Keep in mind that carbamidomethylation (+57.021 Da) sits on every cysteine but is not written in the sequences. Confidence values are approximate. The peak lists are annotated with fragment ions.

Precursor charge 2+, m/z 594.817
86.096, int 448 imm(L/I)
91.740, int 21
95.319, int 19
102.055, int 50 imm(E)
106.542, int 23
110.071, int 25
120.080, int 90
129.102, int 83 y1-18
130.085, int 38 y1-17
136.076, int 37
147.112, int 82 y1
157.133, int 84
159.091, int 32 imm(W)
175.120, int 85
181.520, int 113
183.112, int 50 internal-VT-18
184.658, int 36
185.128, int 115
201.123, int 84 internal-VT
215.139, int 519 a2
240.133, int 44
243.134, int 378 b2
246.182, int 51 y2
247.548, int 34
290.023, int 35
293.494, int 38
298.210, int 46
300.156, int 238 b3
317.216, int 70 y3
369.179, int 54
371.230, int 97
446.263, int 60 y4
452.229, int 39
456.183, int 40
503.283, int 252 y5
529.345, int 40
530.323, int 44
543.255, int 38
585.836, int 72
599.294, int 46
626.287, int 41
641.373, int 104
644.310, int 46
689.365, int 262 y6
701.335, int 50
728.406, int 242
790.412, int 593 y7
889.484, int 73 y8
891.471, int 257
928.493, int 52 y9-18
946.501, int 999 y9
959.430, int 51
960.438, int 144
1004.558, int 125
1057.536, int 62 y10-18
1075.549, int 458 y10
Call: IEGVTWGEAVK
Chance of being right: 0.99
Close rivals: nothing close
Mods: none
Monoisotopic mass: 1187.6186 Da
Explained intensity: 67%
Backbone bonds with an ion: 10 of 10
Source protein: EF-1 guanine nucleotide exchange domain-containing protein (TGME49_226410, S8EUM4)
Neutral mass: 1187.619 Da
Residues the ladder does not order: none

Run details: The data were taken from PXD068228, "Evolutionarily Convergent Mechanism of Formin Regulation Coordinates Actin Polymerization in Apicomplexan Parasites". Source species: Toxoplasma gondii ME49. The proteins underwent trypsin digestion. Spectra from Orbitrap Eclipse.